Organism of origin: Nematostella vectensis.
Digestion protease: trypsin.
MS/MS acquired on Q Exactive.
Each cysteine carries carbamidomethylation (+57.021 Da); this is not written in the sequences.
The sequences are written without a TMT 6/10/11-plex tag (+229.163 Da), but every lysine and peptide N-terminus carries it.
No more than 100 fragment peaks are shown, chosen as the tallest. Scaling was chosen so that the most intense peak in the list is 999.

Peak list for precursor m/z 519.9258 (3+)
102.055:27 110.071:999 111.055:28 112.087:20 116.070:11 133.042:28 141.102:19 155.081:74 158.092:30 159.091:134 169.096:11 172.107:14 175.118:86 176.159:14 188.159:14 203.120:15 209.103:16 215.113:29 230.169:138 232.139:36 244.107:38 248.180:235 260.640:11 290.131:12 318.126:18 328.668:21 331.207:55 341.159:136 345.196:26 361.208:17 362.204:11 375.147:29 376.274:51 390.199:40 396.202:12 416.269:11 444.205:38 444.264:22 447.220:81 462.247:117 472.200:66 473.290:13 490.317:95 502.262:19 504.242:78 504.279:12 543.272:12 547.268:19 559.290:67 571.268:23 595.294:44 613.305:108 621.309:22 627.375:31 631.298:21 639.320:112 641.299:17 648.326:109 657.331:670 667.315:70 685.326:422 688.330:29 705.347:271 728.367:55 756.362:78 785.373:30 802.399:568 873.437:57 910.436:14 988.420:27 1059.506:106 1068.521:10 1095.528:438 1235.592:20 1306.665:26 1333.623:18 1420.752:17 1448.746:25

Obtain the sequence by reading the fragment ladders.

Converting the precursor at m/z 519.9258 (3+) to neutral mass gives 1556.756 Da.

Starting from water plus a proton (19.018), the y series reads from the C-terminus:
y1 175.118: +156.100 = R
y2 232.139: +57.021 = G
y3 331.207: +99.068 = V
y4 462.247: +131.040 = M
y5 648.326: +186.079 = W
y6 705.347: +57.021 = G
y7 802.399: +97.052 = P
y8 873.437: +71.038 = A
MH+ - last y ion: 684.33 = a gap that this step does not resolve

The b ladder begins at 1.007 (a proton) and is read from the N-terminus:
b1 390.199: +389.192 = C(+57.02) with the terminal +229.16
b2 447.220: +57.021 = G
b4 685.326: +238.106 = a gap, perhaps H + T
b5 756.362: +71.036 = A
b7 910.436: +154.074 = a gap, perhaps G + P

Partial sequence: CG[238.106 Da]APGWMVGR.

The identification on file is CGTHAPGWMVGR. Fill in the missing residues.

TH weighs 238.107, for the gap of 238.106.
Total: 1556.754 Da calculated, 1556.756 Da from the precursor.

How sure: high
Ion assignments: imm(H) at 110.071 | a4 at 657.331 | y7 at 802.399 | b4 at 685.326 | y6 at 705.347 | intact tag at 230.169 | internal PGW at 341.159 | imm(W) at 159.091 | y4 at 462.247 | y5 at 648.326 | y1 at 175.118 | b2 at 447.220 | b5 at 756.362 | internal PG at 155.081 | b4-H2O at 667.315 | internal PGWM at 472.200 | y8 at 873.437 | y3 at 331.207 | a5 at 728.367 | b1 at 390.199 | internal GW at 244.107 | y2 at 232.139 | y1-NH3 at 158.092 | y7-NH3 at 785.373 | internal GWM at 375.147 | y2-NH3 at 215.113 | imm(C(cam)) at 133.042 | internal PGWMV at 571.268 | y5-NH3 at 631.298 | imm(R-NH3) at 112.087 | y10-H2O²⁺ at 547.268 | internal AP-CO at 141.102 | internal WM at 318.126 | internal HA at 209.103 | b7 at 910.436 | internal WM-CO at 290.131 | internal AP at 169.096 | a1 at 362.204